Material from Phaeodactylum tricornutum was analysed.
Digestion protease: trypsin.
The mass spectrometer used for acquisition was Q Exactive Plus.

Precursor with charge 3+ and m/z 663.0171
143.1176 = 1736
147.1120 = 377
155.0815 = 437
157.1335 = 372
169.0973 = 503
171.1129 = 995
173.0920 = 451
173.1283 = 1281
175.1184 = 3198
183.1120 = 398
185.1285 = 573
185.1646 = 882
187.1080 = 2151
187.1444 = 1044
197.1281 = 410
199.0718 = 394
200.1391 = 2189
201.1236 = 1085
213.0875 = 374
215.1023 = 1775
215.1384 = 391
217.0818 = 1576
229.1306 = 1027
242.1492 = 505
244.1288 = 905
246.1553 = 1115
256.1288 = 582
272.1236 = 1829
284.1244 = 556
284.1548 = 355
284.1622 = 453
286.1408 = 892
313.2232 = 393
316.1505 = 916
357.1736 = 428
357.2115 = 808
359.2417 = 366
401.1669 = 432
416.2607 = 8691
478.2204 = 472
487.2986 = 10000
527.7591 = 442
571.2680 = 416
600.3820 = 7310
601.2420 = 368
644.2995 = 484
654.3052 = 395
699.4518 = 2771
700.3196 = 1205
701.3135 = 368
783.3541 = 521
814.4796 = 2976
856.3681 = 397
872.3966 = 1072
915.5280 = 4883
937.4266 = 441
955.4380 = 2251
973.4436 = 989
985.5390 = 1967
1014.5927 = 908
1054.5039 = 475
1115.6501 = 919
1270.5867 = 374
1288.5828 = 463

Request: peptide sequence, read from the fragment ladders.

The neutral mass is 1986.029 Da for the 3+ precursor at m/z 663.0171.

y series from the C-terminal end, starting value H2O + H+ (19.018):
y1 175.1184: +156.1006 = R
y2 246.1553: +71.0369 = A
y3 359.2417: +113.0864 = L/I
y4 416.2607: +57.0190 = G
y5 487.2986: +71.0379 = A
y6 600.3820: +113.0834 = L/I
y7 699.4518: +99.0698 = V
y8 814.4796: +115.0278 = D
y9 915.5280: +101.0484 = T
y10 1014.5927: +99.0647 = V
y11 1115.6501: +101.0574 = T
Beyond the last y ion, up to the whole peptide (MH+): 871.39 = a gap, not read here

b series, read from the N-terminus, beginning at a proton (1.007):
b2 215.1023: +214.0950 = possibly D + V (order not shown)
b3 272.1236: +57.0213 = G
b 571.2680: +299.1444 = possibly L/I + W (order not shown)
b 700.3196: +129.0516 = E
b 872.3966: +172.0770 = possibly A + T (order not shown)
b 973.4436: +101.0470 = T
b 1288.5828: +315.1392 = possibly E + W (order not shown)

These singly charged ions give only part of the sequence: <gap 214.0950>G<gap 299.1444>E<gap 172.0770>TVTDVLAGLAR. Leu and Ile weigh the same, so both are written L.

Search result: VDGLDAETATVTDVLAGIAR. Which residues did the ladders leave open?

VD weighs 214.095, for the gap of 214.0950.
LDA weighs 299.148, for the gap of 299.1444.
TA weighs 172.085, for the gap of 172.0770.
Total: 1986.027 Da calculated, 1986.029 Da from the precursor.

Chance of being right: 99%
Fragment assignments: 175.1184 -> y1, 246.1553 -> y2, 359.2417 -> y3, 416.2607 -> y4, 487.2986 -> y5, 600.3820 -> y6, 699.4518 -> y7, 814.4796 -> y8, 915.5280 -> y9, 1014.5927 -> y10, 1115.6501 -> y11, 215.1023 -> b2, 272.1236 -> b3, 571.2680 -> b6, 700.3196 -> b7, 872.3966 -> b9, 973.4436 -> b10, 1288.5828 -> b13, 229.1306 -> y2-NH3, 783.3541 -> b8-H2O, 955.4380 -> b10-H2O, 1054.5039 -> b11-H2O, 1270.5867 -> b13-H2O, 187.1080 -> a2, 244.1288 -> a3, 143.1176 -> int GL-CO, 155.0815 -> int TA-H2O, 157.1335 -> int LA-CO, 171.1129 -> int GL, 173.0920 -> int TA, 173.1283 -> int TV-CO, 183.1120 -> int TV-H2O, 185.1285 -> int LA, 199.0718 -> int TD-H2O, 201.1236 -> int TV, 217.0818 -> int TD, 242.1492 -> int LAG, 286.1408 -> int DGL, 316.1505 -> int VTD, 357.1736 -> int GLDA, 401.1669 -> int DGLD